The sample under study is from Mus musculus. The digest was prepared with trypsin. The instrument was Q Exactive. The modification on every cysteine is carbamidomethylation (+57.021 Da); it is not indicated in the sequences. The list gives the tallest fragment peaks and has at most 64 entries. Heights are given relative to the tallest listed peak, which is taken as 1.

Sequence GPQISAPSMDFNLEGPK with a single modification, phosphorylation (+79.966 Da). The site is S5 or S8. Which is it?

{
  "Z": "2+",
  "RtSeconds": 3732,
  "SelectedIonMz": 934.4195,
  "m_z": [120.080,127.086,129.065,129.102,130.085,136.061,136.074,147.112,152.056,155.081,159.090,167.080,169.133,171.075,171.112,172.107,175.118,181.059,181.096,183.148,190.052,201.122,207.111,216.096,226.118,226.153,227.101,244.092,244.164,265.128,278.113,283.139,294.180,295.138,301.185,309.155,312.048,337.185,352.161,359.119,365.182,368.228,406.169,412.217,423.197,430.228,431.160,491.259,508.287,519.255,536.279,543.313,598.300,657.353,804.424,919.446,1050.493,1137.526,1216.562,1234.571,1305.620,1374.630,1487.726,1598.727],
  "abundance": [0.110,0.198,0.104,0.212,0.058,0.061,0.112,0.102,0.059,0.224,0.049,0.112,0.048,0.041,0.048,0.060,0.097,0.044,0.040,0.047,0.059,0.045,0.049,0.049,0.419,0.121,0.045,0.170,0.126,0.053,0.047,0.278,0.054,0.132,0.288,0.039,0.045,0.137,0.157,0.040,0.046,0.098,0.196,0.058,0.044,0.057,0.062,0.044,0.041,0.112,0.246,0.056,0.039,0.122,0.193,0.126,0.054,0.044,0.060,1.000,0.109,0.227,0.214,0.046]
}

S5 bears the modification, and the peptide is GPQIS[+79.9663]APSMDFNLEGPK. Checked against y(10) at 1137.526, y(11) at 1234.571 and y(12) at 1305.620: S5 fits, no fit for S8.

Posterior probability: 0.99
Matched peaks: Imm-F at 120.080; a(2) at 127.086; y(1)-H2O at 129.102; y(1)-NH3 at 130.085; y(1) at 147.112; b(2) at 155.081; internal PQ at 226.118; y(2)-H2O at 226.153; y(2) at 244.164; b(3)-H2O at 265.128; b(3) at 283.139; y(3) at 301.185; y(4)-H2O at 412.217; y(4) at 430.228; internal PSMD at 431.160; b(6)-H3PO4 at 536.279; y(5) at 543.313; y(6) at 657.353; y(7) at 804.424; y(8) at 919.446; y(9) at 1050.493; y(10) at 1137.526; y(11)-H2O at 1216.562; y(11) at 1234.571; y(12) at 1305.620; y(13)-H3PO4 at 1374.630; y(14)-H3PO4 at 1487.726